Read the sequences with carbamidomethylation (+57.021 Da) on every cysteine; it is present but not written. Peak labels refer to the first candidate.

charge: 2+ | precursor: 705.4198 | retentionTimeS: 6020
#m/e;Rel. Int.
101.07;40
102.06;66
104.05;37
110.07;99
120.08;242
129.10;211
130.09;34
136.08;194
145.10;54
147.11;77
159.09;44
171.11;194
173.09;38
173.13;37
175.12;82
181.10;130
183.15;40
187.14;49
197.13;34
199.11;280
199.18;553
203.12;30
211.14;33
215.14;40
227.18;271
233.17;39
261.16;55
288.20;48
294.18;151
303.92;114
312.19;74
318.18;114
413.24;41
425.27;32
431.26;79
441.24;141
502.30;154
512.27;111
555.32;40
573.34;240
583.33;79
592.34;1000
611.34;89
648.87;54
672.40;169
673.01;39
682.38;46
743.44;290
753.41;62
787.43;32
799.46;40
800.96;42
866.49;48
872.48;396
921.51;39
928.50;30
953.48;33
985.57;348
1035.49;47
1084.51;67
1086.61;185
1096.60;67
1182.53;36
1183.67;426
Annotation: 147.11 y1 | 261.16 y2 | 318.18 y3 | 431.26 y4 | 502.30 y5 | 573.34 y6 | 672.40 y7 | 743.44 y8 | 872.48 y9 | 985.57 y10 | 1086.61 y11 | 1183.67 y12 | 592.34 y12++ | 648.87 y13++ | 227.18 b2 | 425.27 b4 | 129.10 y1-H2O | 130.09 y1-NH3 | 583.33 y12-H2O++ | 199.18 a2 | 171.11 int. AV | 181.10 int. PT-H2O | 183.15 int. LP-CO | 187.14 int. TL-CO | 197.13 int. TL-H2O | 199.11 int. PT | 211.14 int. LP | 215.14 int. TL | 294.18 int. LPT-H2O | 312.19 int. LPT | 413.24 int. LEAV | 441.24 int. PTLE | 512.27 int. PTLEA | 611.34 int. PTLEAV | 102.06 imm. E
Best candidate: ILPTLEAVAALGNK (confidence 99%)
Modifications: none | Elemental formula: C64H112N16O19 | Monoisotopic mass: 1408.8290 Da | Precursor mass error: -2.8 ppm | Bonds covered: 13 of 13 | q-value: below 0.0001 | Measured neutral mass: 1408.825 Da | Order taken from the database: none

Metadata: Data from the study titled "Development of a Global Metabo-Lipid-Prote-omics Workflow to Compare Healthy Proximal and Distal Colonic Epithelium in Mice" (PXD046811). The sample comes from Mus musculus. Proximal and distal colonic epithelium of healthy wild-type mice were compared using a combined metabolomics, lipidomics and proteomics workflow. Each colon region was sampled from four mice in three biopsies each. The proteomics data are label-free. Cleavage enzyme: trypsin. These are HCD spectra acquired on Q Exactive HF-X.